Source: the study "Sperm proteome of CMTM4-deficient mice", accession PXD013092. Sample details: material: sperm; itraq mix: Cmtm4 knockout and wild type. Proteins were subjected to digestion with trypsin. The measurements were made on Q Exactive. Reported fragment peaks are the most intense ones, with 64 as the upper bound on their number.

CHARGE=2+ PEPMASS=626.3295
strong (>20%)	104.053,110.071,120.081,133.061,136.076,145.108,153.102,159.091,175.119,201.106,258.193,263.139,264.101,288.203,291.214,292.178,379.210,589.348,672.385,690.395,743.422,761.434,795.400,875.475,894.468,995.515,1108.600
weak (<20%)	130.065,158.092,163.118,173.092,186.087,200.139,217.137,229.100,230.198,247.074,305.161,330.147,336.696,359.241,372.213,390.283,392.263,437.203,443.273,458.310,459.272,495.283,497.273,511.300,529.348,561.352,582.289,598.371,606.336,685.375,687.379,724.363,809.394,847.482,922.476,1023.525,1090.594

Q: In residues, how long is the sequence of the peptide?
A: Residue count: 10.

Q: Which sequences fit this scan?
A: [iTRAQ4plex]-FSPLTANLMN (0.99)

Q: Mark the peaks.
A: immonium M 104.053, immonium F 120.081, y1 133.061, tag ion 145.108, y2-NH3 247.074, y2 264.101, b1 292.178, b2 379.210, internal PLTAN 497.273, a4 561.352, b4 589.348, b5-H2O 672.385, b5 690.395, b6-H2O 743.422, b6 761.434, a7 847.482, b7 875.475

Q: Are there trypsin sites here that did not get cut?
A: No site was missed.

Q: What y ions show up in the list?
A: y1 and y2.